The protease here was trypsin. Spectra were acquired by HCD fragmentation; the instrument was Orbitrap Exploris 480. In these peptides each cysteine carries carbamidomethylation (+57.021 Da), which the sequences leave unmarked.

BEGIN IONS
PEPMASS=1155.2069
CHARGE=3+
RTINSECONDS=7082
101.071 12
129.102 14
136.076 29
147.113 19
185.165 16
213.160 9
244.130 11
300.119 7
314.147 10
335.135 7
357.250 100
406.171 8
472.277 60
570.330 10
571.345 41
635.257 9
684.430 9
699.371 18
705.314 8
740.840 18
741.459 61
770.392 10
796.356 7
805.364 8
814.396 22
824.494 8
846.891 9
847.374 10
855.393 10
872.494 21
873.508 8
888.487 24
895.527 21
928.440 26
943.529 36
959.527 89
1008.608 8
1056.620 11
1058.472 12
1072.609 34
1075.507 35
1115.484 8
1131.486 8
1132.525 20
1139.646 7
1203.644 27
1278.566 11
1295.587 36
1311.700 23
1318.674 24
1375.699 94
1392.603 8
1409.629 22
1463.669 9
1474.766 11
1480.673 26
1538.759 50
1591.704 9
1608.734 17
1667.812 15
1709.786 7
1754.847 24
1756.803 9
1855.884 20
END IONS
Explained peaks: 147.113 [y1], 357.250 [y3], 472.277 [y4], 571.345 [y5], 684.430 [y6], 741.459 [y7], 888.487 [y8], 959.527 [y9], 1072.609 [y10], 1203.644 [y11], 1318.674 [y12], 1375.699 [y13], 1538.759 [y14], 1667.812 [y15], 1754.847 [y16], 1855.884 [y17], 213.160 [b2], 570.330 [b5], 699.371 [b6], 814.396 [b7], 928.440 [b8], 1075.507 [b9], 1132.525 [b10], 1295.587 [b11], 1409.629 [b12], 705.314 [b12++], 1480.673 [b13], 740.840 [b13++], 1608.734 [b14], 1709.786 [b15], 855.393 [b15++], 129.102 [y1-H2O], 824.494 [y8-CH4SO], 895.527 [y9-CH4SO], 1008.608 [y10-CH4SO], 1139.646 [y11-CH4SO], 1311.700 [y13-CH4SO], 1474.766 [y14-CH4SO], 1058.472 [b9-NH3], 1278.566 [b11-NH3], 1392.603 [b12-NH3], 1591.704 [b14-NH3], 796.356 [b14-NH3++], 185.165 [a2], 244.130 [int(DK)], 314.147 [int(NAQ)], 335.135 [int(GYN)], 406.171 [int(GYNA)], 101.071 [Q immonium], 136.076 [Y immonium]
Peptide call: VLDKNEDNFGYNAQTSEYGDMIAM[+15.9949]GIVDPLK (prob. 80%); VLDKNEDNFGYNAQTSEYGDM[+15.9949]IAMGIVDPLK (prob. 15%)
Neutral mass: 3462.599 Da